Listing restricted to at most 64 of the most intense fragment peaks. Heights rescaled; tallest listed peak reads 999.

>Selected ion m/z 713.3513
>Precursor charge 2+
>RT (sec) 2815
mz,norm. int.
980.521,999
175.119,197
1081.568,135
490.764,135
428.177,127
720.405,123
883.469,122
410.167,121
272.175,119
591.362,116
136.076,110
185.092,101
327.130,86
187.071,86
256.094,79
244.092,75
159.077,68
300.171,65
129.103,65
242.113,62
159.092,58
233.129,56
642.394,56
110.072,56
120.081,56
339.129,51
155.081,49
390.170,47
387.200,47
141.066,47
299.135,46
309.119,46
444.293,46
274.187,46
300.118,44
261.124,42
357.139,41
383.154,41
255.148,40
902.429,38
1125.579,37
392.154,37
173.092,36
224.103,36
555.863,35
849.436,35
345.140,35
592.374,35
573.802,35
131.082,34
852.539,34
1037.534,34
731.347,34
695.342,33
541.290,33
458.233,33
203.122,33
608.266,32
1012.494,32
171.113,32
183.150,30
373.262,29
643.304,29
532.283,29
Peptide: ADGTTPYEFAVVR (confidence 0.99)
Modified residues: none
Elemental formula: C64H96N16O21
Calculated monoisotopic mass: 1424.6936 Da
Bond coverage: 10 of 12
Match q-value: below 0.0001
Species: Frankia alni
Precursor neutral mass: 1424.688 Da
Residues the ladder does not order: A1-D2, A10-V11
Assignments:
175.119  y1+ +R
274.187  y2+ +V
444.293  y4+ +AV
591.362  y5+ +F
720.405  y6+ +E
883.469  y7+ +Y
980.521  y8+ +P
490.764  y8++
1081.568  y9+ +T
541.290  y9++
187.071  b2+ +AD
244.092  b3+ +G
345.140  b4+ +T
532.283  y9-H2O++
327.130  b4-H2O+
428.177  b5-H2O+
159.077  a2+
171.113  int(AV)
233.129  int(PY-CO)
261.124  int(PY)
120.081  Imm-F
136.076  Imm-Y

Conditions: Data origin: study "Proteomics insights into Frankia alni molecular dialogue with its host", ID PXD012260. The sample material stems from Frankia alni ACN14a. Sample details: strain: ACN14a. The protease used was trypsin. MS instrument: Q Exactive.